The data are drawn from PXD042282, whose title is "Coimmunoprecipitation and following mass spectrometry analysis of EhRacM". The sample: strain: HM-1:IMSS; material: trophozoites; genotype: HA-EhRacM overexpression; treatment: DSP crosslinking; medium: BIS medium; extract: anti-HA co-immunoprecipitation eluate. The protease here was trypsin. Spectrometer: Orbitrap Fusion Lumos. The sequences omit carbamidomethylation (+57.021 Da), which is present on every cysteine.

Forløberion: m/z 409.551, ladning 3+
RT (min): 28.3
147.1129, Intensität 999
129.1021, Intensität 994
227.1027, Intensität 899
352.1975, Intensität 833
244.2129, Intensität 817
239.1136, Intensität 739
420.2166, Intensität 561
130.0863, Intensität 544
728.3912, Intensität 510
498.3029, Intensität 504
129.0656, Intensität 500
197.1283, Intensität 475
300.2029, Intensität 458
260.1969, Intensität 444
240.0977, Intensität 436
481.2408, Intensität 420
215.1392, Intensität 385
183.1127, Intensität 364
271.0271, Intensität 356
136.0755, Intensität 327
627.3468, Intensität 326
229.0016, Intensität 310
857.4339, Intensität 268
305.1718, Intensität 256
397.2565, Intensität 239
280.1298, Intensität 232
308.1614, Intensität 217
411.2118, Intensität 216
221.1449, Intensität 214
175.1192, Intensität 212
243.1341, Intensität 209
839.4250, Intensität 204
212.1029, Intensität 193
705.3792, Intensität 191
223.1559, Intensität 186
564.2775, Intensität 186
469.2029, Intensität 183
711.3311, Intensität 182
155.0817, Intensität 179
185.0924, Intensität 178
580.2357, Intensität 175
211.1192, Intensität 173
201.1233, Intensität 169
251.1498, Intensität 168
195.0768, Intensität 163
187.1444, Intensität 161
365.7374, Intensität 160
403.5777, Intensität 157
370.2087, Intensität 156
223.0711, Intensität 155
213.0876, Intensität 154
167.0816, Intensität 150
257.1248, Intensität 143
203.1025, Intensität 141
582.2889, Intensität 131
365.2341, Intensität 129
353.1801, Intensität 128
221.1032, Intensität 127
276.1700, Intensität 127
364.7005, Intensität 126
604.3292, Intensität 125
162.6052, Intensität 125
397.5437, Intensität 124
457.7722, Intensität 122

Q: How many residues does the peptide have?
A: Peptide length = 10 residues.

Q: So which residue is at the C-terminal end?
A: It is lysine (K).

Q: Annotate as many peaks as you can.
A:
| m/z | ion |
|---|---|
| 147.1129 | y1 +K |
| 260.1969 | y2 +I |
| 397.2565 | y3 +H |
| 498.3029 | y4 +T |
| 627.3468 | y5 +E |
| 728.3912 | y6 +T |
| 364.7005 | y6++ |
| 857.4339 | y7 +E |
| 257.1248 | b2 +QQ |
| 370.2087 | b3 +I |
| 129.1021 | y1-H2O |
| 130.0863 | y1-NH3 |
| 305.1718 | y5-H2O++ |
| 839.4250 | y7-H2O |
| 420.2166 | y7-H2O++ |
| 239.1136 | b2-H2O |
| 240.0977 | b2-NH3 |
| 352.1975 | b3-H2O |
| 353.1801 | b3-NH3 |
| 481.2408 | b4-H2O |
| 582.2889 | b5-H2O |
| 711.3311 | b6-H2O |
| 215.1392 | IE-CO internal |
| 223.1559 | HI-CO internal |
| 243.1341 | IE internal |
| 251.1498 | HI internal |
| 469.2029 | TETH internal |

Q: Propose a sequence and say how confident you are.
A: QQIETETHIK (0.99)

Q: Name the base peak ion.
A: That's y1 at m/z 147.1129, in other words the last residue (K), charge 1+.

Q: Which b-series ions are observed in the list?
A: b2 and b3.

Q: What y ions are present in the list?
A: y1, y2, y3, y4, y5, y6 and y7.

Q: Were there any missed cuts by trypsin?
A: It has none.